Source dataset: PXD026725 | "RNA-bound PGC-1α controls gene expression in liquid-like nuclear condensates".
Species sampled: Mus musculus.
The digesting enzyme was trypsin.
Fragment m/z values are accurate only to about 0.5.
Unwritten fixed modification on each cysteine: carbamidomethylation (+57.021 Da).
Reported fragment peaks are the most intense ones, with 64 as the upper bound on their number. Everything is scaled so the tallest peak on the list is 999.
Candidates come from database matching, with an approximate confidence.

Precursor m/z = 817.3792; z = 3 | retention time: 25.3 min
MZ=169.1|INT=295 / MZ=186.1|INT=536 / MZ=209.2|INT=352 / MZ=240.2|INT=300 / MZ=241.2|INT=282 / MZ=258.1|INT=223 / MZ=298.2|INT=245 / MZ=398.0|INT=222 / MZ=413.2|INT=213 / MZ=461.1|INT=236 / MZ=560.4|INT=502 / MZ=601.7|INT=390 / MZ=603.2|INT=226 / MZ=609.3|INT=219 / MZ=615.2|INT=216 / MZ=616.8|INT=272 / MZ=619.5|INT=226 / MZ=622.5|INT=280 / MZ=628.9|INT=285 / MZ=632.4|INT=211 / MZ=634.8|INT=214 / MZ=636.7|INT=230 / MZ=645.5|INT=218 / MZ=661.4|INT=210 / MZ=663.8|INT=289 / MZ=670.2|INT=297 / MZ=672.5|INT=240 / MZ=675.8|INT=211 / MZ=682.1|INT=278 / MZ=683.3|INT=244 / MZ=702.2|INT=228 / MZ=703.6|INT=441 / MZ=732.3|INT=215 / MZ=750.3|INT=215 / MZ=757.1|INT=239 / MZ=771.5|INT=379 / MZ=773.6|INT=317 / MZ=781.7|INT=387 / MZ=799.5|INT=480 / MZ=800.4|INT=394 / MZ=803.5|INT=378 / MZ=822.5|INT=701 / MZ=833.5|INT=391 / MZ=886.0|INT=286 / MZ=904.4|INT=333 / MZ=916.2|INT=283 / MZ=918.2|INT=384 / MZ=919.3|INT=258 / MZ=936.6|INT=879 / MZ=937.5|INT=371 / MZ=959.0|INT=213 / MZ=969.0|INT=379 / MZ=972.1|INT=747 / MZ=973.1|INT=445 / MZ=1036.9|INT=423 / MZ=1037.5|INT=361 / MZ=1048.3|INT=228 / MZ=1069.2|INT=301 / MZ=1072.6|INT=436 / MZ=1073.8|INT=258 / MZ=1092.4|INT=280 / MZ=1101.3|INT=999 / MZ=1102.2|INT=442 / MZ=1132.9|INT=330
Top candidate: GQEEATQTTM[+15.9949]REPAATGDVQGTR, 0.99
Chemical formula: C96H160N32O41S | Precursor mass error: +0.7 ppm | Share of listed intensity explained: 22% | Backbone bonds with an ion: 9 of 22 | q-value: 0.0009 | Source protein: Xin actin-binding repeat-containing protein 1 (Xirp1, O70373) | Organism: Mus musculus | Measured neutral mass: 2449.116 Da
What each peak is:
560.4  y5
732.3  y7
833.5  y8
904.4  y9
1072.6  y11
601.7  y12^2
803.5  y15^2
918.2  y17^2
1132.9  y21^2
186.1  b2
169.1  b2-NH3
298.2  b3-NH3
1073.8  y11 M+1